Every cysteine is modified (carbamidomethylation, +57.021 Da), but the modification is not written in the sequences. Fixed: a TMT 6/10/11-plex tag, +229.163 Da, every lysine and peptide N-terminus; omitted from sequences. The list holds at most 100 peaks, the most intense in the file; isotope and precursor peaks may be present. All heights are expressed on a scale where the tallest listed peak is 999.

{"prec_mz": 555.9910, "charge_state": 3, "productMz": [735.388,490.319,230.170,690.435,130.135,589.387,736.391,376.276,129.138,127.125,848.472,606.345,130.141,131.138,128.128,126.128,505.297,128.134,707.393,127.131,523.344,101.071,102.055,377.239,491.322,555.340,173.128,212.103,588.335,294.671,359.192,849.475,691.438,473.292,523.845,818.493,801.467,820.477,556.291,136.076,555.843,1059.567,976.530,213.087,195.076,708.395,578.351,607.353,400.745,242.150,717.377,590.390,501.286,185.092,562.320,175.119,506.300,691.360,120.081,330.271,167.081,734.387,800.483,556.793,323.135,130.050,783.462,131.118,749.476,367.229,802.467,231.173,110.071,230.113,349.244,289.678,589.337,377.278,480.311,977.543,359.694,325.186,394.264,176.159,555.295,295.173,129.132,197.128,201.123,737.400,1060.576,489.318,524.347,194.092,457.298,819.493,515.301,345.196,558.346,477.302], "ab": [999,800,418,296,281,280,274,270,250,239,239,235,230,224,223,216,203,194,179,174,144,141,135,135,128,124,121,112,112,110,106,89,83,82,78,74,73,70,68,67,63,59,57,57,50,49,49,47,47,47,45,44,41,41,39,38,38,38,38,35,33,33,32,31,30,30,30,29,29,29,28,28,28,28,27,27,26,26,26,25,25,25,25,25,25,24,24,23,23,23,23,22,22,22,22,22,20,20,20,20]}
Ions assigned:
376.276 → y1 +K
490.319 → y2 +N
589.387 → y3 +V
690.435 → y4 +T
818.493 → y5 +Q
377.239 → b1 +F
505.297 → b2 +Q
606.345 → b3 +T
735.388 → b4 +E
848.472 → b5 +I
976.530 → b6 +Q
473.292 → y2-NH3
800.483 → y5-H2O
801.467 → y5-NH3
400.745 → y5-H2O++
588.335 → b3-H2O
717.377 → b4-H2O
1059.567 → b7-H2O
349.244 → a1
477.302 → a2
578.351 → a3
707.393 → a4
820.477 → a5
173.128 → TV-CO internal
201.123 → TV internal
212.103 → QT-H2O internal
230.113 → QT internal
242.150 → IQ internal
101.071 → Q immonium
102.055 → E immonium
120.081 → F immonium
230.170 → cleaved tag
126.128 → reporter
127.125 → reporter
127.131 → reporter
128.128 → reporter
128.134 → reporter
129.132 → reporter
129.138 → reporter
130.135 → reporter
130.141 → reporter
131.138 → reporter
231.173 → cleaved tag iso1
377.278 → y1 iso1
491.322 → y2 iso1
506.300 → b2 iso1
589.337 → b3-H2O iso1
590.390 → y3 iso1
607.353 → b3 iso1
691.438 → y4 iso1
708.395 → a4 iso1
736.391 → b4 iso1
737.400 → b4 iso2
802.467 → y5-NH3 iso1
819.493 → y5 iso1
849.475 → b5 iso1
1060.576 → b7-H2O iso1
Potential peptides:
#1 FQTEIQTVNK (0.99)
Calculated mass: 1664.9503 Da
Precursor mass error: +0.5 ppm
Intensity explained: 82%
Cleavages seen: 9 of 9
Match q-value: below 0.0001
Source protein: Aspartate--tRNA ligase, cytoplasmic (Dars1, P15178)
Precursor neutral mass: 1664.951 Da

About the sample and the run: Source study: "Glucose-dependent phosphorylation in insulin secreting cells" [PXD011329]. In terms of species, the sample is from Rattus norvegicus. The sample: strain: INS-1E; material: cell lysate; medium: Krebs-Ringer bicarbonate HEPES buffer; multiplexed conditions: high glucose 16.7 mM and low glucose 2.5 mM at 5, 30 and 60 min. The peptides result from digestion with trypsin. Which instrument? LTQ Orbitrap Elite.